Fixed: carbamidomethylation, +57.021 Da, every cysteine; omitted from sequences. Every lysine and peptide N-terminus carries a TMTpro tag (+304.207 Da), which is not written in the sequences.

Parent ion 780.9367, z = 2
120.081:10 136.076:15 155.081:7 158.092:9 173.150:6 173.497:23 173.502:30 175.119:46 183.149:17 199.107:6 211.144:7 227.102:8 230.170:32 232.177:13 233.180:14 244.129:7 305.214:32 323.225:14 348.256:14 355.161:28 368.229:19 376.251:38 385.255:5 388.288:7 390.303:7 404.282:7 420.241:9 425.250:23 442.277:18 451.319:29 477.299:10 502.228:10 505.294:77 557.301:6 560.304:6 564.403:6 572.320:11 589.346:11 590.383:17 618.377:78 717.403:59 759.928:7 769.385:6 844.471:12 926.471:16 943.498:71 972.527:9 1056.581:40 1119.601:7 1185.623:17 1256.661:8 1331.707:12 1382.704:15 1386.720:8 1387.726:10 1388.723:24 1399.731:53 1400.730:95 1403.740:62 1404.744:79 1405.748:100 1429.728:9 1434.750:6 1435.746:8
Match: AEIPEQFGPIR, confident, 99%
Modified residues: only the fixed ones | Monoisotopic mass: 1559.8632 Da | Error: -2.8 ppm | Source protein: Echinoderm microtubule-associated protein-like 1 (Eml1, Q4V8C3) | Protein positions: 496-506 | Observed mass: 1559.859 Da | Order not shown by the fragments: P4-E5, P9-I10
Interpreted peaks:
120.081 10 imm. F
136.076 15 unassigned
155.081 7 int(GP)
158.092 9 y1-NH3
173.150 6 unassigned
173.497 23 unassigned
173.502 30 unassigned
175.119 46 y1
183.149 17 int(IP-CO)
199.107 6 int(PE-CO)
211.144 7 int(IP)
227.102 8 int(PE)
230.170 32 unassigned
232.177 13 unassigned
233.180 14 unassigned
244.129 7 unassigned
305.214 32 whole tag
323.225 14 unassigned
348.256 14 a1
355.161 28 int(PEQ)
368.229 19 y3-NH3
376.251 38 b1
385.255 5 y3
388.288 7 unassigned
390.303 7 unassigned
404.282 7 unassigned
420.241 9 unassigned
425.250 23 y4-NH3
442.277 18 y4
451.319 29 unassigned
477.299 10 a2
502.228 10 int(PEQF)
505.294 77 b2
557.301 6 unassigned
560.304 6 unassigned
564.403 6 unassigned
572.320 11 y5-NH3
589.346 11 y5
590.383 17 a3
618.377 78 b3
717.403 59 y6
759.928 7 unassigned
769.385 6 unassigned
844.471 12 b5
926.471 16 y8-NH3
943.498 71 y8
972.527 9 b6
1056.581 40 y9
1119.601 7 b7
1185.623 17 y10
1256.661 8 unassigned
1331.707 12 unassigned
1382.704 15 unassigned
1386.720 8 unassigned
1387.726 10 unassigned
1388.723 24 unassigned
1399.731 53 unassigned
1400.730 95 unassigned
1403.740 62 unassigned
1404.744 79 unassigned
1405.748 100 unassigned
1429.728 9 unassigned
1434.750 6 unassigned
1435.746 8 unassigned

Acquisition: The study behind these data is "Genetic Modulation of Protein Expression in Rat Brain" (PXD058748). The sample was sourced from Rattus norvegicus. Sample conditions: material: whole brain. Digestion was done with trypsin. Peptides were fragmented with HCD and the spectra were recorded on Orbitrap Fusion.